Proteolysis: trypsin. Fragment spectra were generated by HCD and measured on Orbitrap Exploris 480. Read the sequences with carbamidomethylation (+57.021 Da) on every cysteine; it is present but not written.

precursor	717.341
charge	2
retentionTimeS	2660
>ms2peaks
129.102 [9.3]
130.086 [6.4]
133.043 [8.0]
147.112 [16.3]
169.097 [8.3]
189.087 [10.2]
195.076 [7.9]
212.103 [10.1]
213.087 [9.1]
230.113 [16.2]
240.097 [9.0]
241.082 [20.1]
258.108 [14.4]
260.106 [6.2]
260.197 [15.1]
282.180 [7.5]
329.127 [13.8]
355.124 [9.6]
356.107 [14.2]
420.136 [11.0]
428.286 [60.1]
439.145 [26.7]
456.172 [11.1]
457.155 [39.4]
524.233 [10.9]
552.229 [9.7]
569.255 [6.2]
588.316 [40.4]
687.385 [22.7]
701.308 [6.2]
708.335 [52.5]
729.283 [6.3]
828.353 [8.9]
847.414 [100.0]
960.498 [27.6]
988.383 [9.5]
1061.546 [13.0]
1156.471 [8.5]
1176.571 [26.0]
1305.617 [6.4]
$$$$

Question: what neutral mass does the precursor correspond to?
Result 1432.667 Da; calc: (m/z − 1.00728) × 2.

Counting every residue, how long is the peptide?
Residues: 12.

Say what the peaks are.
147.112 y1 +K, 260.197 y2 +L, 428.286 y4 +PA, 588.316 y5 +C, 687.385 y6 +V, 847.414 y7 +C, 960.498 y8 +I, 1061.546 y9 +T, 1176.571 y10 +D, 1305.617 y11 +E, 258.108 b2 +QE, 129.102 y1-H2O, 130.086 y1-NH3, 240.097 b2-H2O, 241.082 b2-NH3, 355.124 b3-H2O, 356.107 b3-NH3, 456.172 b4-H2O, 457.155 b4-NH3, 569.255 b5-H2O, 729.283 b6-H2O, 828.353 b7-H2O, 988.383 b8-H2O, 1156.471 b10-H2O, 230.113 a2, 708.335 precursor-H2O^2, 169.097 int. PA, 260.106 int. CV, 282.180 int. PAL, 329.127 int. CPA, 420.136 int. CVC, 133.043 immonium C(cam)

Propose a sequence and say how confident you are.
QEDTICVCPALK
Probability correct: 0.99
Lower-ranked matches: nothing close

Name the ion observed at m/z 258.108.
m/z 258.108 is b2: the first 2 residues (QE), charge 1+.

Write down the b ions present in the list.
b2.